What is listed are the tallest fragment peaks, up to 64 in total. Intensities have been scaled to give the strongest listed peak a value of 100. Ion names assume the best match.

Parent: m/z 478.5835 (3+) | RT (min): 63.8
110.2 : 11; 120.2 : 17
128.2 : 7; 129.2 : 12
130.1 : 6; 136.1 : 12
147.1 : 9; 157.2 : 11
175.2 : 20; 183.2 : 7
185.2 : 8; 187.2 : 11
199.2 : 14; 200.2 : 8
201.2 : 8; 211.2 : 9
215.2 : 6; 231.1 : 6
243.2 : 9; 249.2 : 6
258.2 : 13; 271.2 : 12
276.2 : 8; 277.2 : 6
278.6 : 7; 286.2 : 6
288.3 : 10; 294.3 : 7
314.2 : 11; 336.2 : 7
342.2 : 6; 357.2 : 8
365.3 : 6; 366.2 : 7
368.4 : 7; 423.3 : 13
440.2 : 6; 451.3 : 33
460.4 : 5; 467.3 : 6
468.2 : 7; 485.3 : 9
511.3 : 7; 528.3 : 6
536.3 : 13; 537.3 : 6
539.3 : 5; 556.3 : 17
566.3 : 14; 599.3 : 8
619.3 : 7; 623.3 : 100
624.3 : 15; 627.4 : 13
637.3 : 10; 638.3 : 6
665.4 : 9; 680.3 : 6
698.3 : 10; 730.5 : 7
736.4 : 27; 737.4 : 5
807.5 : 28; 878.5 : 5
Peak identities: 129.2 a2, 136.1 Imm-Y, 157.2 b2, 175.2 y1, 258.2 a3, 271.2 y2-NH3, 286.2 b3, 288.3 y2, 314.2 b7++, 357.2 b4, 451.3 y3, 467.3 b5-H2O, 468.2 b5-NH3, 485.3 b5, 528.3 a6, 556.3 b6, 566.3 y4, 623.3 y5, 624.3 y5 13C, 627.4 b7, 698.3 b8, 736.4 y6, 737.4 y6 13C, 807.5 y7, 878.5 y8
Proposed sequence: VGEAQAAALGDYLR (prob. 0.99)
Modifications: none | Molecular formula: C62H100N18O21 | Intensity explained: 57% | Bond coverage: 12 of 13 | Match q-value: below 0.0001 | Order taken from the database: V1-G2

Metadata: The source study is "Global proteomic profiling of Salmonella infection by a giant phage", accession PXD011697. The sample: organism: Salmonella enterica serovar Typhimurium; material: cells; medium: M9CA medium with glucose. Peptides were produced with trypsin as the protease. Source instrument: Orbitrap Fusion Lumos. Expect fragment mass errors of up to 0.5 m/z.